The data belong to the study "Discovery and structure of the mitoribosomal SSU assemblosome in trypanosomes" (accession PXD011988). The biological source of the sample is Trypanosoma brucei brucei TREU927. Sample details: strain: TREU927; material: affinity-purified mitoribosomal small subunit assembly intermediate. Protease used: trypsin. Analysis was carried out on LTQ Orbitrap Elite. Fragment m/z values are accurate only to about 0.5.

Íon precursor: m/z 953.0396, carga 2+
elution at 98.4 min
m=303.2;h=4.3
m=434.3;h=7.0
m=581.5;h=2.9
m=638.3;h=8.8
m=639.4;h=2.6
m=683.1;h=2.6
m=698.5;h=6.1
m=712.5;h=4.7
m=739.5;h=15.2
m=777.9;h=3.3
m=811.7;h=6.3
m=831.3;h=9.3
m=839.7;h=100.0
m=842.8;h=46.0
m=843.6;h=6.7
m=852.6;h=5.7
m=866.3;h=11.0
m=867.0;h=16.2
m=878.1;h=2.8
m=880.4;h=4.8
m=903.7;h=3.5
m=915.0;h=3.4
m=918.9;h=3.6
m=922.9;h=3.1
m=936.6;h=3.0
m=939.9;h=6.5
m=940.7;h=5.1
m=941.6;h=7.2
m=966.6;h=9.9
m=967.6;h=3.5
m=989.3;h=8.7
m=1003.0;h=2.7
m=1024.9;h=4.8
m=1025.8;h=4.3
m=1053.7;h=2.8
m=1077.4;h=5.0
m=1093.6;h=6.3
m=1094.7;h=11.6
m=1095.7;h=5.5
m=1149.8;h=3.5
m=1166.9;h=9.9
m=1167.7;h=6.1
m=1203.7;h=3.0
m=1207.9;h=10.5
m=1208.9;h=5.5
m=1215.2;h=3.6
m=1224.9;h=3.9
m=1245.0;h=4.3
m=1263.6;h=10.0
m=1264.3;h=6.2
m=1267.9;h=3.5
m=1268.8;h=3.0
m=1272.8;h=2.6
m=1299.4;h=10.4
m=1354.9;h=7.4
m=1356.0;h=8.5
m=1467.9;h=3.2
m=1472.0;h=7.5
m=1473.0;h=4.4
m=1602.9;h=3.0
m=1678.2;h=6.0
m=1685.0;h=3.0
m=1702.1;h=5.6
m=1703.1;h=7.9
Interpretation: NIPLLFLQNITGFMVGK [very high, 99%]
Modified residues: none
Precursor mass error: +2.8 ppm
Source protein: methylcrotonoyl-CoA carboxylase (Tb11.02.4480, Q385A6)
Measured neutral mass: 1904.065 Da
Residues the ladder does not order: N1-I2, P3-L4, G16-K17
Peak identities: 303.2: y3; 434.3: y4; 581.5: y5; 638.3: y6; 639.4: y6 iso1; 698.5: b6; 739.5: y7; 811.7: b7; 839.7: y15++; 852.6: y8; 966.6: y9; 967.6: y9 iso1; 1053.7: b9; 1094.7: y10; 1095.7: y10 iso1; 1149.8: b10-NH3; 1166.9: b10; 1167.7: b10 iso1; 1207.9: y11; 1208.9: y11 iso1; 1267.9: b11; 1268.8: b11 iso1; 1354.9: y12; 1467.9: y13; 1472.0: b13; 1473.0: b13 iso1; 1602.9: b14; 1678.2: y15; 1685.0: b15-NH3; 1702.1: b15